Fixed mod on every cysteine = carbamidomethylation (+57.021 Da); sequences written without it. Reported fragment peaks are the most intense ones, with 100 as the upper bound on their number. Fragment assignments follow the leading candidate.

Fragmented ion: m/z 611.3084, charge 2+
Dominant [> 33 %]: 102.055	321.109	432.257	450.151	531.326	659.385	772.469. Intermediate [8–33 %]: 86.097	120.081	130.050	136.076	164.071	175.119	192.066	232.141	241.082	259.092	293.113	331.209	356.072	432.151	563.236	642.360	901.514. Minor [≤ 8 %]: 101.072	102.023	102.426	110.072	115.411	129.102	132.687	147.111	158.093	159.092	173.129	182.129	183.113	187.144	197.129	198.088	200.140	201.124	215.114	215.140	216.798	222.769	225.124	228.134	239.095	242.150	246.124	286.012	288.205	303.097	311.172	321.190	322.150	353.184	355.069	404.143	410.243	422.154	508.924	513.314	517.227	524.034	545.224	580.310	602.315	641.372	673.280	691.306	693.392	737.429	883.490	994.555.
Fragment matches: 175.119 y1, 232.141 y2, 331.209 y3, 432.257 y4, 531.326 y5, 659.385 y6, 772.469 y7, 901.514 y8, 192.066 b1, 321.109 b2, 450.151 b3, 563.236 b4, 158.093 y1-NH3, 215.114 y2-NH3, 513.314 y5-H2O, 641.372 y6-H2O, 642.360 y6-NH3, 321.190 y6-H2O^2+, 303.097 b2-H2O, 545.224 b4-H2O, 673.280 b5-H2O, 164.071 a1, 293.113 a2, 422.154 a3, 173.129 int. VT-CO, 183.113 int. VT-H2O, 200.140 int. QV-CO, 201.124 int. VT, 228.134 int. QV, 241.082 int. EE-H2O, 242.150 int. LQ, 259.092 int. EE, 86.097 Imm-L/I, 101.072 Imm-Q, 102.055 Imm-E, 136.076 Imm-Y
What it could be:
- [Formyl]-YEELQVTVGR | 0.90
PTMs: formylation on the N-terminus | Elemental formula: C53H84N14O19 | Monoisotopic mass: 1220.6037 Da | Share of listed intensity explained: 86% | Cleavages seen: 9 of 9 | Source protein: Keratin, type II cytoskeletal 2 epidermal (KRT2, P35908) | Residues: 375-384 | Protein's organism: Homo sapiens | Neutral mass: 1220.602 Da

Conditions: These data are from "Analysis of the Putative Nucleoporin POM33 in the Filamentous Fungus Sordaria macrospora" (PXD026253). The origin of the sample is Sordaria macrospora. Sample conditions: material: mycelium; medium: biomalt maize medium (BMM), liquid; time: 3 days growth; extract: anti-TagRFP-T pulldown, in-gel tryptic digest. Proteolysis was carried out with trypsin. Spectra from Q Exactive HF. Fragment peaks have been charge-reduced to 1+ wherever their charge could be determined.